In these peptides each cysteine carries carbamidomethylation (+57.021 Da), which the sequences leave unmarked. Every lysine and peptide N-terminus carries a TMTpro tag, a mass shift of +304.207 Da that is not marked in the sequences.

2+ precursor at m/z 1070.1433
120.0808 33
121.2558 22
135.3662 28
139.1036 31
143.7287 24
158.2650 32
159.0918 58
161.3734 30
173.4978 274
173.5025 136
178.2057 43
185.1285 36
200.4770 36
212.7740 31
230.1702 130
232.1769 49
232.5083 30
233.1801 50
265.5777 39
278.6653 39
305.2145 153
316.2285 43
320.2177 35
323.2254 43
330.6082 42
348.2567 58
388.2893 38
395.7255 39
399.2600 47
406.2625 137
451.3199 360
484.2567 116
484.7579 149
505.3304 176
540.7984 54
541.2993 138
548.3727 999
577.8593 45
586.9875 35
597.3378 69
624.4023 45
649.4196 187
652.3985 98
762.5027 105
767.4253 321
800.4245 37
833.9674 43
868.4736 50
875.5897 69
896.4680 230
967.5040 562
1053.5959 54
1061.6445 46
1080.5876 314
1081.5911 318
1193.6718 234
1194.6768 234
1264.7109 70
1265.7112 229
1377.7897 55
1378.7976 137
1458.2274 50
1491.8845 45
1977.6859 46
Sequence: TVFDEAIIAILTPK
Certainty: 90%
Modifications: only the fixed ones
Chemical formula: C88[13C]14H169N17[15N]4O27
Theoretical neutral mass: 2138.2848 Da
Precursor mass error: -6.0 ppm
Intensity explained: 65%
Backbone bonds with an ion: 13 of 13
Source protein: Rho-related GTP-binding protein RhoQ (Rhoq, Q9JJL4)
Location: 173-186
Protein's organism: Rattus norvegicus
Precursor neutral mass: 2138.272 Da
Order taken from the database: none
Peak assignments: {"y1": 451.3199, "y2": 548.3727, "y3": 649.4196, "y4": 762.5027, "y5": 875.5897, "b1": 406.2625, "b2": 505.3304, "b3": 652.3985, "b4": 767.4253, "b5": 896.4680, "b6": 967.5040, "b7": 1080.5876, "b8": 1193.6718, "b9": 1264.7109, "b10": 1377.7897, "a3": 624.4023, "a5": 868.4736, "precursor-17(2+)": 1061.6445, "internal AI": 185.1285, "internal AILT": 399.2600, "imm. F": 120.0808, "tag ion": 305.2145, "b7 isotope": 1081.5911, "b8 isotope": 1194.6768}

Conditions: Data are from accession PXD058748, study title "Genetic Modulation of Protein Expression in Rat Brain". The sample was taken from Rattus norvegicus. Sample conditions: material: whole brain. Digested with trypsin. Which instrument and fragmentation? Orbitrap Fusion and HCD.